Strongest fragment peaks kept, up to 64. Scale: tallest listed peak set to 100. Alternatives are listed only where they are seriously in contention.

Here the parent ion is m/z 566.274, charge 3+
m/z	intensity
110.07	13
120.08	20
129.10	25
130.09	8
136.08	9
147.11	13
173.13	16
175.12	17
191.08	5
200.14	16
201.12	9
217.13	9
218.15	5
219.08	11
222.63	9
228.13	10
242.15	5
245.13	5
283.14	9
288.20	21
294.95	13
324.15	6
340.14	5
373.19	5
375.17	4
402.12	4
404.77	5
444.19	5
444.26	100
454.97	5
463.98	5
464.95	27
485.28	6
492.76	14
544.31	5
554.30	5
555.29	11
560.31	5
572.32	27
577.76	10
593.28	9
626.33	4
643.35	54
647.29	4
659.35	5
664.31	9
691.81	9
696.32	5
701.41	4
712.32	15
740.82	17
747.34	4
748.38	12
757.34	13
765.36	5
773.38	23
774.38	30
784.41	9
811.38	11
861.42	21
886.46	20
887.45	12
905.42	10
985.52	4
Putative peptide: NLM[Oxidation]AFATASMAQPATR
Probability correct: 99%
PTMs: oxidation on M3; Molecular formula: C71H117N21O23S2; Calculated mass: 1695.8073 Da; Matched intensity: 48%; Species: Homo sapiens; Measured neutral mass: 1695.800 Da; Order not fixed by the main ion series: N1-L2, A4-F5, P13-T15
What each peak is: y1 (175.12), y4 (444.26), y4 2+ (222.63), y5 (572.32), y6 (643.35), y7 (774.38), y8 (861.42), b2 (228.13), b3 (375.17), b5 (593.28), b6 (664.31), b7 (765.36), y5-H2O (554.30), y5-NH3 (555.29), y6-NH3 (626.33), b6-NH3 (647.29), b7-H2O (747.34), b9-H2O (905.42), a2 (200.14), M[Oxidation]A-CO internal (191.08), M[Oxidation]A internal (219.08), F immonium (120.08)

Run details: The sample derives from Homo sapiens. Proteolysis was carried out with trypsin. The experiment used HCD for fragmentation.